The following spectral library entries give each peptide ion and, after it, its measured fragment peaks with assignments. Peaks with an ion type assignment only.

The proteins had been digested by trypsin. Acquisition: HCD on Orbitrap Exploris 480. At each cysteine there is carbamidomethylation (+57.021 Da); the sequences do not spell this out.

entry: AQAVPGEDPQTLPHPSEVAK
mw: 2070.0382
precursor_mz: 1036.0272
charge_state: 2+
mz: [183.076, 200.102, 218.149, 254.113, 271.139, 284.123, 299.170, 317.218, 325.187, 327.165, 342.212, 353.181, 370.207, 399.150, 624.263, 630.344, 652.351, 653.331, 767.406, 768.356, 842.432, 851.424, 864.454, 900.968, 977.543, 1027.524, 1078.608, 1189.588, 1207.607, 1208.617, 1285.690, 1303.697, 1418.717, 1441.731, 1604.800, 1683.859, 1684.835, 1701.849, 1871.969]
intensity: [3, 32, 1, 2, 100, 2, 2, 1, 2, 3, 25, 3, 29, 33, 2, 15, 2, 2, 2, 4, 2, 35, 31, 3, 5, 1, 3, 1, 3, 3, 2, 42, 6, 3, 4, 3, 2, 63, 1]
ann: ["b2-NH3", "b2", "y2", "b3-NH3", "b3", "internal PGE", "internal QAV", "y3", "internal AVPG", "internal PQT", "a4", "b4-NH3", "b4", "internal PGED", "internal PGEDPQ", "y6", "y12++", "b7", "y7", "b8", "y16-H2O++", "y16++", "y8", "y17++", "y9", "prec-NH3++", "y10", "b12-H2O", "b12", "b12 isotope", "y12-H2O", "y12", "y13", "b14", "y15", "y16-H2O", "y16-NH3", "y16", "y18"]
Estimated probability: 99%

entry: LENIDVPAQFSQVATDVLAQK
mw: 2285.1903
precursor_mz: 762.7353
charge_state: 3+
mz: [101.071, 120.081, 147.113, 169.098, 185.165, 200.139, 213.160, 215.139, 216.097, 228.133, 243.134, 258.147, 275.171, 297.156, 328.187, 343.162, 346.209, 357.176, 444.223, 459.293, 470.262, 531.260, 558.361, 585.284, 656.361, 659.315, 667.333, 673.385, 684.357, 774.433, 801.936, 802.431, 845.472, 944.541, 980.510, 1055.569, 1072.599, 1127.565, 1142.611, 1159.633, 1306.693]
intensity: [41, 57, 14, 8, 11, 12, 14, 17, 14, 11, 33, 6, 12, 40, 8, 17, 25, 33, 17, 18, 12, 9, 13, 16, 9, 21, 22, 13, 56, 37, 12, 16, 100, 46, 11, 9, 19, 7, 9, 26, 13]
ann: ["Q immonium", "F immonium", "y1", "internal PA", "internal VL-CO", "internal NI-CO", "internal VL", "a2", "internal SQ", "internal NI", "b2", "y2-NH3", "y2", "internal PAQ", "internal IDV", "internal NID", "y3", "b3", "internal PAQF", "y4", "b4", "internal PAQFS", "y5", "b5", "y6-NH3", "internal PAQFSQ", "b6-NH3", "y6", "b6", "y7", "y15++", "y15++ isotope", "y8", "y9", "b9", "y10-NH3", "y10", "b10", "y11-NH3", "y11", "y12"]
Estimated probability: 99%

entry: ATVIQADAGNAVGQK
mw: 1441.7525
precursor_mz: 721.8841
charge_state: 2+
mz: [101.071, 129.102, 145.097, 147.113, 155.081, 173.091, 185.165, 200.101, 201.122, 213.159, 242.149, 254.149, 272.160, 313.186, 332.192, 341.217, 357.250, 385.244, 431.258, 495.289, 502.297, 513.299, 520.760, 529.763, 566.331, 584.338, 586.304, 616.340, 673.363, 744.400, 842.395, 859.425, 930.461, 1040.512, 1041.496, 1058.521, 1171.599, 1270.664]
intensity: [4, 9, 4, 8, 6, 11, 11, 3, 3, 6, 17, 100, 34, 3, 24, 5, 12, 20, 10, 6, 5, 4, 7, 3, 2, 4, 2, 7, 24, 28, 3, 55, 95, 7, 38, 66, 24, 4]
ann: ["Q immonium", "y1-H2O", "a2", "y1", "b2-H2O", "b2", "internal VI-CO", "internal QA", "internal TV", "internal VI", "internal IQ", "b3-H2O", "b3", "internal IQA", "y3", "internal VIQ", "a4", "b4", "y4", "b5-H2O", "y5", "b5", "y11-H2O++", "y11++", "b6-H2O", "b6", "y12++", "y6", "y7", "y8", "y9-NH3", "y9", "y10", "y11-H2O", "y11-NH3", "y11", "y12", "y13"]
Estimated probability: 99%

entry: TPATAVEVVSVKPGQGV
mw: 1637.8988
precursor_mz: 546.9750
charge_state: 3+
mz: [102.055, 118.086, 159.113, 171.113, 175.108, 187.107, 270.145, 283.140, 341.183, 424.218, 442.231, 457.240, 523.287, 541.298, 569.293, 652.329, 670.340, 684.406, 751.397, 753.424, 754.416, 769.408, 771.434, 870.501]
intensity: [18, 11, 13, 8, 14, 13, 7, 13, 7, 8, 13, 77, 7, 22, 11, 16, 82, 26, 16, 6, 9, 51, 100, 24]
ann: ["E immonium", "y1", "internal VS-CO", "a2", "y2", "internal VS", "b3", "internal PGQ", "internal PATA", "b5-H2O", "b5", "y5", "b6-H2O", "b6", "internal PATAVE", "b7-H2O", "b7", "y7", "b8-H2O", "y8-H2O", "y8-NH3", "b8", "y8", "y9"]
Estimated probability: 99%